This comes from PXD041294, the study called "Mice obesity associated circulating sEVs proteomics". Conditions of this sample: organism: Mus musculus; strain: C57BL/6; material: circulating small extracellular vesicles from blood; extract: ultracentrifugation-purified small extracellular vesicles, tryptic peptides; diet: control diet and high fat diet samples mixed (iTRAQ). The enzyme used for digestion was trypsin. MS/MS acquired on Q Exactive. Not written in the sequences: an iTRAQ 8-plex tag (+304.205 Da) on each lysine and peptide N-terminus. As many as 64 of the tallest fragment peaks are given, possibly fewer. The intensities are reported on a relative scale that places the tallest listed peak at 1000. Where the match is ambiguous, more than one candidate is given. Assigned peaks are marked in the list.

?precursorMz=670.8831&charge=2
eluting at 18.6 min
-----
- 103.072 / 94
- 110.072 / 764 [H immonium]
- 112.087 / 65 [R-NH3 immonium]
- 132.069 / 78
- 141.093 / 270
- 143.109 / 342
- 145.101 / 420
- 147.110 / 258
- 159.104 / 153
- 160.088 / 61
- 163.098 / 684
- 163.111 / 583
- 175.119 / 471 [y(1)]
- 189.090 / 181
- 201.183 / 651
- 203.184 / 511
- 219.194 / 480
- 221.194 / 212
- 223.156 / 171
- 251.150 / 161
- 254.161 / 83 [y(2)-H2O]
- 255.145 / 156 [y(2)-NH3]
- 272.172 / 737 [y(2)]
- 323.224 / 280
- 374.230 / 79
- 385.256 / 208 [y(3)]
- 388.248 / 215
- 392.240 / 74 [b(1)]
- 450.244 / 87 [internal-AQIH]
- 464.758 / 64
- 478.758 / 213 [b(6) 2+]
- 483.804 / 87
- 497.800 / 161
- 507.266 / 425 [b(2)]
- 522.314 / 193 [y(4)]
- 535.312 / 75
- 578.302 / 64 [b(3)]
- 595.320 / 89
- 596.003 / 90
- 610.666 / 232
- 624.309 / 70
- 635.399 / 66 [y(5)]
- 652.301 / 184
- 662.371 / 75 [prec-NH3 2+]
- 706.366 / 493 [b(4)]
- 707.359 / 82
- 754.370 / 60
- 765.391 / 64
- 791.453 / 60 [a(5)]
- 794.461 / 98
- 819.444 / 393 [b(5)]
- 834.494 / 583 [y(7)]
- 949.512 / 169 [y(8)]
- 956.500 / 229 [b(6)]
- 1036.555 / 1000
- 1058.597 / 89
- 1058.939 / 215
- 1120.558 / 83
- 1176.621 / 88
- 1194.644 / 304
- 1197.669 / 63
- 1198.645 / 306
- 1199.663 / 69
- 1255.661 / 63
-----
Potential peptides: {"SDAQIHIPR": "99%"}
Mods: only the fixed ones
Chemical formula: C51[13C]7H97N18[15N]O17
Calculated mass: 1339.7515 Da
Error: +0.1 ppm
Cleavages seen: 8 of 8
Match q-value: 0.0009
Measured neutral mass: 1339.752 Da
Residues the ladder does not order: none